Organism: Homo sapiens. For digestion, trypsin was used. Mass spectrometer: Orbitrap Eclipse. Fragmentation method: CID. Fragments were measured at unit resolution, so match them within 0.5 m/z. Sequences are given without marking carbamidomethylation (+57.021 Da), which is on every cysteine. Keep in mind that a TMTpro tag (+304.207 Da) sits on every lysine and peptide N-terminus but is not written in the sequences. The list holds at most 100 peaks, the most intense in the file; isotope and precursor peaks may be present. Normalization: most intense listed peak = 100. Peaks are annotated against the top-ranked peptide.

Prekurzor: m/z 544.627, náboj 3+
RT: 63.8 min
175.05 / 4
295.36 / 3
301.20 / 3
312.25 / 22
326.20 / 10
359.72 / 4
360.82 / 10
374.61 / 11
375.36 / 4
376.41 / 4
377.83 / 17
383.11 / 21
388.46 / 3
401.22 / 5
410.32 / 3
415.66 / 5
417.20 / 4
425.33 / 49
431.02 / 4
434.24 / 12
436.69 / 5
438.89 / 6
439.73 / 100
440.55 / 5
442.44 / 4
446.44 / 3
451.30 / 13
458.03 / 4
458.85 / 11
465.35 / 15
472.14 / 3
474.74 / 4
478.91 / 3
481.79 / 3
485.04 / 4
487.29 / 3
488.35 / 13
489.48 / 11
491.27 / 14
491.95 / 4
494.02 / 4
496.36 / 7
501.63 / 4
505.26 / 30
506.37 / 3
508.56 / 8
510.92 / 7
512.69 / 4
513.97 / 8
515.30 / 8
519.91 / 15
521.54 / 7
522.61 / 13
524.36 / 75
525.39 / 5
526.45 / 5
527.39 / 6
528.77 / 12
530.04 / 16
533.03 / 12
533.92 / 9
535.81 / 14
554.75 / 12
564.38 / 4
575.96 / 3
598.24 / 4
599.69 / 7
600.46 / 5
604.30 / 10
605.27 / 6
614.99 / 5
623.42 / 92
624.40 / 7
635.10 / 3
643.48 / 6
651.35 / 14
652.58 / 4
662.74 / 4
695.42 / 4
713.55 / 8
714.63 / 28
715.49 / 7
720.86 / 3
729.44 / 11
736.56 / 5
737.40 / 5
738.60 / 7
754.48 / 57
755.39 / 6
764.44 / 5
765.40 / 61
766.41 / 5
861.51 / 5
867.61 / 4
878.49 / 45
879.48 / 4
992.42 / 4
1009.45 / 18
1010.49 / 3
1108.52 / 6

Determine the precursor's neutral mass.
Applying (m/z − 1.00728) × 3 yields 1630.859 Da.

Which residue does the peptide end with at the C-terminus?
Arginine (R).

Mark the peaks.
312.25 [y2 +HR]; 425.33 [y3 +L]; 524.36 [y4 +V]; 623.42 [y5 +V]; 754.48 [y6 +M]; 377.83 [y6++]; 867.61 [y7 +L]; 434.24 [y7++]; 491.27 [y8++ +N]; 465.35 [b1 +C]; 651.35 [b3 +GE]; 326.20 [b3++]; 765.40 [b4 +N]; 878.49 [b5 +L]; 439.73 [b5++]; 1009.45 [b6 +M]; 505.26 [b6++]; 1108.52 [b7 +V]; 554.75 [b7++]; 604.30 [b8++ +V]; 729.44 [b10++ +LH]; 525.39 [y4 M+1]; 624.40 [y5 M+1]; 755.39 [y6 M+1]; 766.41 [b4 M+1]; 879.48 [b5 M+1]; 1010.49 [b6 M+1]

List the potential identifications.
CGENLMVVLHR (prob. 0.99)

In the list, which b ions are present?
b1, b3, b4, b5, b6, b7, b8 and b10.

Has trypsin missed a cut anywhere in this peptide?
Missed sites: 0.

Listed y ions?
y2, y3, y4, y5, y6, y7 and y8.

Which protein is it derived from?
Integrator complex subunit 10 (INTS10, Q9NVR2), residues 686 to 696.